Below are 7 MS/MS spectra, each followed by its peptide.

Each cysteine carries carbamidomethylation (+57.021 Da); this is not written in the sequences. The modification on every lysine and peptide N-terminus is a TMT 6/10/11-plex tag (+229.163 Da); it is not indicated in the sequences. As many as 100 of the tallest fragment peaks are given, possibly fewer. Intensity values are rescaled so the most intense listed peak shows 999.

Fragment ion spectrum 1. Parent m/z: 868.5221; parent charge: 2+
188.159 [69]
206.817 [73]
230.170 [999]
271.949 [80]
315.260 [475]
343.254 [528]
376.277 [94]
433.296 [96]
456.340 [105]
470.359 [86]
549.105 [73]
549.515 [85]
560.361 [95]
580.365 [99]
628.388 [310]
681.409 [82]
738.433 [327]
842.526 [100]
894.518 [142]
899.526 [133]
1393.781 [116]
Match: ILGDTLGVGTFGK
Certainty: high, 99%
Formula: C74[13C]8H136N16[15N]2O22
Precursor mass error: +0.6 ppm
Bonds covered: 10 of 12
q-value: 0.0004
Identified fragments: tag ion = 230.170; a1 = 315.260; b1 = 343.254; y1 = 376.277; y2 = 433.296; b2 = 456.340; y3 = 580.365; b4 = 628.388; y4 = 681.409; y5 = 738.433; b6 = 842.526; y7 = 894.518; b7 = 899.526; y12 = 1393.781

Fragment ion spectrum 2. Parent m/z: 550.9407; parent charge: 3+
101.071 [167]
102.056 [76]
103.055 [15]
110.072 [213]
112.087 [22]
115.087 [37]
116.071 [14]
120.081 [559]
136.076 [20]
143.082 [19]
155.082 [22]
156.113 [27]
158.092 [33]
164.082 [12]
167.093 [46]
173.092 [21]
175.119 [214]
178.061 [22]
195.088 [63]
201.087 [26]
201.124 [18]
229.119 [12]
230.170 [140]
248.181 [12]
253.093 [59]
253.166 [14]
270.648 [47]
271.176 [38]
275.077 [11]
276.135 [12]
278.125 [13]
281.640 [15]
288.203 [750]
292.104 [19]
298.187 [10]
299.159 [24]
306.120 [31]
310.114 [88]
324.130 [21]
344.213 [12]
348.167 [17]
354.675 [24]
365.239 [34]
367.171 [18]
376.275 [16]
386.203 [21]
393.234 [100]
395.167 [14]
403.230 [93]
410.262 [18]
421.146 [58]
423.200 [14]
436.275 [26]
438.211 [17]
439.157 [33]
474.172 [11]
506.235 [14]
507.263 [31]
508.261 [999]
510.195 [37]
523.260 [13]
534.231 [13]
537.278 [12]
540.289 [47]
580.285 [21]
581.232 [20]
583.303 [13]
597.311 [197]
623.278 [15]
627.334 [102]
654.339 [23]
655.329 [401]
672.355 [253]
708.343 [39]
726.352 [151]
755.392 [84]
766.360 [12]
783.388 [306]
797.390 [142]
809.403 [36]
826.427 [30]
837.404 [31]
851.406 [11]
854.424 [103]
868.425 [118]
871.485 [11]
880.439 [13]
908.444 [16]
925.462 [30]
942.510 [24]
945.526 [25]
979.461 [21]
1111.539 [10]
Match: YDFQAAEGHDLR
Certainty: high, 99%
Formula: C70[13C]4H108N19[15N]O23
Precursor mass error: +0.1 ppm
Bonds covered: 11 of 11
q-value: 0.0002
Identified fragments: immonium Q = 101.071; immonium E = 102.056; immonium H = 110.072; immonium R-NH3 = 112.087; AA-CO internal = 115.087; immonium F = 120.081; immonium Y = 136.076; AA internal = 143.082; y1-NH3 = 158.092; GH-CO internal = 167.093; AE-CO internal = 173.092; y1 = 175.119; GH internal = 195.088; AE internal = 201.087; DL-CO internal = 201.124; DL internal = 229.119; tag ion = 230.170; HD internal = 253.093; y4^2 = 270.648; y2-NH3 = 271.176; FQ internal = 276.135; y2 = 288.203; y5^2 = 299.159; EGH-H2O internal = 306.120; GHD internal = 310.114; EGH internal = 324.130; y6-H2O^2 = 354.675; a1 = 365.239; y3-NH3 = 386.203; b1 = 393.234; AEGH internal = 395.167; y3 = 403.230; GHDL internal = 423.200; EGHD internal = 439.157; b2 = 508.261; y4-NH3 = 523.260; y4 = 540.289; y5-NH3 = 580.285; y5 = 597.311; a3 = 627.334; b3 = 655.329; y6-H2O = 708.343; y6 = 726.352; a4 = 755.392; b4-NH3 = 766.360; b4 = 783.388; y7 = 797.390; a5 = 826.427; b5-NH3 = 837.404; y8-NH3 = 851.406; b5 = 854.424; y8 = 868.425; b6 = 925.462; y9-NH3 = 979.461

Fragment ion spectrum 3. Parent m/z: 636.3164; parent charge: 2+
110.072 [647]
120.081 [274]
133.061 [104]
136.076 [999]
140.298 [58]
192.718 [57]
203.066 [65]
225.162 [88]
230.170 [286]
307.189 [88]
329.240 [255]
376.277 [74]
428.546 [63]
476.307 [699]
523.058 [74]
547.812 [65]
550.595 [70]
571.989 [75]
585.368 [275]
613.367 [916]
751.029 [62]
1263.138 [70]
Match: VFHYFESN
Certainty: fairly high, 90%
Formula: C58[13C]4H83N12[15N]O16
Precursor mass error: -0.2 ppm
Bonds covered: 4 of 7
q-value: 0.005
Identified fragments: immonium H = 110.072; immonium F = 120.081; y1 = 133.061; immonium Y = 136.076; y2-NH3 = 203.066; tag ion = 230.170; b1 = 329.240; b2 = 476.307; a3 = 585.368; b3 = 613.367

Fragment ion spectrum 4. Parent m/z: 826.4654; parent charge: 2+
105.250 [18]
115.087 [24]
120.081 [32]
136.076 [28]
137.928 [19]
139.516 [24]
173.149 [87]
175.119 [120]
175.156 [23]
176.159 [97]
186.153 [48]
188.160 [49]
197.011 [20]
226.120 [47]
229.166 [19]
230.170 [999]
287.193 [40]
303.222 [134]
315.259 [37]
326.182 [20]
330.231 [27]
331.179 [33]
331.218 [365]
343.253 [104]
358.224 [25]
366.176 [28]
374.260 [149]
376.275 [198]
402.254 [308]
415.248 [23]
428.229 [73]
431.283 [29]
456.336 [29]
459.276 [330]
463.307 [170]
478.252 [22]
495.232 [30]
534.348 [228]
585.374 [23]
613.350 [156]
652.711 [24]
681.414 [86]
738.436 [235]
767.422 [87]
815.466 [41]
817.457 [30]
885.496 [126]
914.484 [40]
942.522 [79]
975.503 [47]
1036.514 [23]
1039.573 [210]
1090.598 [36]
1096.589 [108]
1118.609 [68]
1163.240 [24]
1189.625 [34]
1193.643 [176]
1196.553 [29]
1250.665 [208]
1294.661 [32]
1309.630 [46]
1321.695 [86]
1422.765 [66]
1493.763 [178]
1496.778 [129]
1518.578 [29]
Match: TAGPGPGFGFASK
Certainty: high, 99%
Formula: C71[13C]8H120N16[15N]2O20
Precursor mass error: +1.6 ppm
Bonds covered: 12 of 12
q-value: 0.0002
Identified fragments: immonium F = 120.081; AGP internal = 226.120; tag ion = 230.170; a1 = 303.222; b1 = 331.218; a2 = 374.260; y1 = 376.275; b2 = 402.254; a3 = 431.283; b3 = 459.276; y2 = 463.307; y3 = 534.348; b5 = 613.350; y4 = 681.414; y5 = 738.436; b7 = 767.422; prec-H2O^2 = 817.457; y6 = 885.496; b8 = 914.484; y7 = 942.522; y8 = 1039.573; y9 = 1096.589; b11 = 1189.625; y10 = 1193.643; y11 = 1250.665; y12 = 1321.695

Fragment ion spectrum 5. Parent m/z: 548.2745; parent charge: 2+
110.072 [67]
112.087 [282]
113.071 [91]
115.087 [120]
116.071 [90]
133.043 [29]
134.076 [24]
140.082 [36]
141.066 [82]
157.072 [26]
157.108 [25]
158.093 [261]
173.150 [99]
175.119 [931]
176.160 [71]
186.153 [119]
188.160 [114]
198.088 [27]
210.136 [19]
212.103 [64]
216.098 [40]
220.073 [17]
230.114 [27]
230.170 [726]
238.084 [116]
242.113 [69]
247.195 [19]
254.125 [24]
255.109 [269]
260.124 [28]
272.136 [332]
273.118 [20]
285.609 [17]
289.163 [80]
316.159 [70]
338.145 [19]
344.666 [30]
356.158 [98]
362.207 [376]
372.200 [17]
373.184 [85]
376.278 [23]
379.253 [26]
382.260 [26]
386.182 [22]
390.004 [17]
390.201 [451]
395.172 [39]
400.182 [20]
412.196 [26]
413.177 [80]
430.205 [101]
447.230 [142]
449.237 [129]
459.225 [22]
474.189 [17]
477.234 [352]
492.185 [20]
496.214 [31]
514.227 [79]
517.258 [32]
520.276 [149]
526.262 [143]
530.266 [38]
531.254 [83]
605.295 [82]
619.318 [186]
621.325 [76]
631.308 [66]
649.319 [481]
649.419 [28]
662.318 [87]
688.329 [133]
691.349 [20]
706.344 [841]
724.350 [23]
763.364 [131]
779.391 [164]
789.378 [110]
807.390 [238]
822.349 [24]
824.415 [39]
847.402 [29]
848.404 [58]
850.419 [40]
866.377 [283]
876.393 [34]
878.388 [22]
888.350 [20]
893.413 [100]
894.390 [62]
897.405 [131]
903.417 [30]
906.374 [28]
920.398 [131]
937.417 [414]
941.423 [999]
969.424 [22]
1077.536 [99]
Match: CSATGTNR
Certainty: high, 99%
Formula: C39[13C]4H75N14[15N]O16S
Precursor mass error: +0.3 ppm
Bonds covered: 6 of 7
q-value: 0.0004
Identified fragments: immonium R-NH3 = 112.087; immonium C(cam) = 133.043; y1-H2O = 157.108; y1-NH3 = 158.093; y1 = 175.119; TN-H2O internal = 198.088; ATG-H2O internal = 212.103; TN internal = 216.098; ATG internal = 230.114; tag ion = 230.170; SAT-H2O internal = 242.113; GTN-H2O internal = 255.109; SAT internal = 260.124; y2-NH3 = 272.136; GTN internal = 273.118; y2 = 289.163; a1 = 362.207; y3-H2O = 372.200; y3-NH3 = 373.184; b1 = 390.201; y4-NH3 = 430.205; y4 = 447.230; a2 = 449.237; b2-H2O = 459.225; b2 = 477.234; a3 = 520.276; b3-H2O = 530.266; y5-NH3 = 531.254; y6 = 619.318; a4 = 621.325; b4-H2O = 631.308; b4 = 649.319; b5-H2O = 688.329; b5 = 706.344; a6 = 779.391; b6-H2O = 789.378; b6 = 807.390; b7-H2O = 903.417

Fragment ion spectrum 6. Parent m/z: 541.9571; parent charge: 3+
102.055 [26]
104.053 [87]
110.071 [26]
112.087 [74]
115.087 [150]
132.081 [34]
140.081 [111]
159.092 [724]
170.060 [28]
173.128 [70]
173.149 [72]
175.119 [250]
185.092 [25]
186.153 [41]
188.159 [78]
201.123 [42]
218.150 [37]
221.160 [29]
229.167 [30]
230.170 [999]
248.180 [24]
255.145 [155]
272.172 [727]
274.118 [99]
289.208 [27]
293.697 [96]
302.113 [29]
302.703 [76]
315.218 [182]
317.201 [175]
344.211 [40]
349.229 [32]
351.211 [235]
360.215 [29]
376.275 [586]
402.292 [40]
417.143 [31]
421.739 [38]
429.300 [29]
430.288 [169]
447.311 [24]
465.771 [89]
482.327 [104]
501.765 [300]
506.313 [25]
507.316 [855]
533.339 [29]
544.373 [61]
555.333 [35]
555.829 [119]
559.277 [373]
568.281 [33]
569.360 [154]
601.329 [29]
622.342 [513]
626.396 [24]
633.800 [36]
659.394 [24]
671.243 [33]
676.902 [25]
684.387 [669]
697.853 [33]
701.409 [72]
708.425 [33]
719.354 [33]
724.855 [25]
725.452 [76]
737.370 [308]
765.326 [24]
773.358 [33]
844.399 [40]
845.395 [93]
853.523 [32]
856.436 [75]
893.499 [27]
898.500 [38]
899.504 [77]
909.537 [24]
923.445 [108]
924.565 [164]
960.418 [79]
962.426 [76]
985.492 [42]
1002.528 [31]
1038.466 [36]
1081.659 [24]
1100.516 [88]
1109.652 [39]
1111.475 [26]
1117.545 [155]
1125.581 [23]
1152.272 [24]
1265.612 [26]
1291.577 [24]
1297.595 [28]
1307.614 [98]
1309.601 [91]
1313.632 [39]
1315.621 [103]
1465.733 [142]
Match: SIRDWDDMK
Certainty: high, 99%
Formula: C65[13C]8H116N16[15N]2O21S
Precursor mass error: +0.2 ppm
Bonds covered: 8 of 8
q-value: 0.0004
Identified fragments: immonium M = 104.053; immonium R-NH3 = 112.087; immonium W = 159.092; tag ion = 230.170; DW-CO internal = 274.118; a1 = 289.208; b3^2 = 293.697; DW internal = 302.113; b1 = 317.201; b4^2 = 351.211; y1 = 376.275; a2 = 402.292; DWD internal = 417.143; b2 = 430.288; b6^2 = 501.765; y2 = 507.316; b7^2 = 559.277; b3-NH3 = 569.360; y3 = 622.342; b4-NH3 = 684.387; b4 = 701.409; y4-H2O = 719.354; y4 = 737.370; y5 = 923.445; b6-NH3 = 985.492; b6 = 1002.528; y6 = 1038.466; b7-NH3 = 1100.516; b7 = 1117.545

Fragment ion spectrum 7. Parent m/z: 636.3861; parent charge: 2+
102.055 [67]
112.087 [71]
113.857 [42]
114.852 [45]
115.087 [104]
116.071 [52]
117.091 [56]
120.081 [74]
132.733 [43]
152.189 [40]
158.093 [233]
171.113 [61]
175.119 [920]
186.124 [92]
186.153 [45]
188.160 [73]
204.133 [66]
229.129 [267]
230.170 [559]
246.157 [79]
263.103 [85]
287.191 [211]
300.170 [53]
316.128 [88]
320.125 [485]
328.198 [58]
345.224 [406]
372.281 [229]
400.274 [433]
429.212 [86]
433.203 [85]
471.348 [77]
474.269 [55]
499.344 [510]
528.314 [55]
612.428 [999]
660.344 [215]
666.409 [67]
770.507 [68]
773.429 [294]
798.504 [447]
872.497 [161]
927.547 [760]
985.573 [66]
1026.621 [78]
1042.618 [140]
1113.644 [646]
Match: GLVLWEVAR
Certainty: high, 99%
Formula: C57[13C]4H99N14[15N]O14
Precursor mass error: -1.9 ppm
Bonds covered: 8 of 8
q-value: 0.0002
Identified fragments: immonium E = 102.055; immonium R-NH3 = 112.087; y1-NH3 = 158.093; VA internal = 171.113; y1 = 175.119; y2-NH3 = 229.129; tag ion = 230.170; y2 = 246.157; b1 = 287.191; LW internal = 300.170; WE internal = 316.128; y3-NH3 = 328.198; y3 = 345.224; a2 = 372.281; b2 = 400.274; LWE internal = 429.212; a3 = 471.348; y4 = 474.269; b3 = 499.344; b4 = 612.428; y5 = 660.344; a5 = 770.507; y6 = 773.429; b5 = 798.504; y7 = 872.497; b6 = 927.547; y8 = 985.573; b7 = 1026.621

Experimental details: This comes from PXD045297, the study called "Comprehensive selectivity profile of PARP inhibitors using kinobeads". The sample was sourced from Homo sapiens. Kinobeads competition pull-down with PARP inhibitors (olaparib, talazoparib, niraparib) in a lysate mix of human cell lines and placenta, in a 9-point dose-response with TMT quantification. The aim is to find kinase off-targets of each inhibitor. The protease here was trypsin.